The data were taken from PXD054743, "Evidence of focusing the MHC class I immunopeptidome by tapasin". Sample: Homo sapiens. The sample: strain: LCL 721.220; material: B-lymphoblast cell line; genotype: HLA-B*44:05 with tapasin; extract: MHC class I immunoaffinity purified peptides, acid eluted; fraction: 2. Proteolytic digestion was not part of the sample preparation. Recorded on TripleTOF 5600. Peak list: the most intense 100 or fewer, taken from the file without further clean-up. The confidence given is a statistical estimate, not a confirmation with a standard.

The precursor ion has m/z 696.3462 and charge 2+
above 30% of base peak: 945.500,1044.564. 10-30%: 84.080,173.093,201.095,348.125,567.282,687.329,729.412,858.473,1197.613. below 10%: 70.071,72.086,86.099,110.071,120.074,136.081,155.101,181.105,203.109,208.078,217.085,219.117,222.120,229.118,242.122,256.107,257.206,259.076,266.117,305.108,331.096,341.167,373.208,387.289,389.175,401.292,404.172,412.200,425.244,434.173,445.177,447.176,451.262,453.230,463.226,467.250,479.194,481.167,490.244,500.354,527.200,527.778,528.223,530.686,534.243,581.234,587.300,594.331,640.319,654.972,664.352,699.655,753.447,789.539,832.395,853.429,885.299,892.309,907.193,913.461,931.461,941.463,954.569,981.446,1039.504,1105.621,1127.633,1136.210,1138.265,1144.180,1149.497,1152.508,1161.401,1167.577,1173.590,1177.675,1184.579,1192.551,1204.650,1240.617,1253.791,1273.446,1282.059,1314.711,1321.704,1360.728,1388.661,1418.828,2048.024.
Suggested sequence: AEM[Oxidation]VSENDVIRL (confidence 99%)
Modified residues: oxidation on M3 | Elemental formula: C57H98N16O22S | Calculated monoisotopic mass: 1390.6762 Da | Share of listed intensity explained: 35% | Taxon: Homo sapiens | Neutral mass: 1390.678 Da
Explained peaks: imm L/I = 86.099, a2 = 173.093, b3 = 348.125, y3 = 401.292, y4 = 500.354, y10-H2O^2 = 587.300, parent-H2O^2 = 687.329, y6 = 729.412, y7 = 858.473, y8 = 945.500, y9 = 1044.564, y10-H2O = 1173.590